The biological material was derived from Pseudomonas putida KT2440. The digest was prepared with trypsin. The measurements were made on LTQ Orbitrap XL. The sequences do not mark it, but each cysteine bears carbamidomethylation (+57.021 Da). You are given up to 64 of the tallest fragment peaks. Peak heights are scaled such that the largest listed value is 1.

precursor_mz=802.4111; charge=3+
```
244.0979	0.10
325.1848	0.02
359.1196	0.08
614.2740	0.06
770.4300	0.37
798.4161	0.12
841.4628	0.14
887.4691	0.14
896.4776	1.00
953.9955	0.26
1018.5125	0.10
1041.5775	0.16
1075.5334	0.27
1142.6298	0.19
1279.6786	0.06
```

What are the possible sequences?
VGVNEDPVTGSAHTSLAPLWAQR (confidence 0.90)

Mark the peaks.
359.12 is internal-NED, 614.27 is b_6, 770.43 is y_6, 798.42 is y_15(2+), 841.46 is y_7, 887.47 is y_17-H2O(2+), 896.48 is y_17(2+), 954.00 is y_18(2+), 1018.51 is y_19(2+), 1041.58 is y_9, 1075.53 is y_20(2+), 1142.63 is y_10, 1279.68 is y_11

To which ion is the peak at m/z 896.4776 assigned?
At m/z 896.4776 the ion is y_17(2+), which denotes the last 17 residues (PVTGSAHTSLAPLWAQR), charge 2+.

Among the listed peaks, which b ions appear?
b6.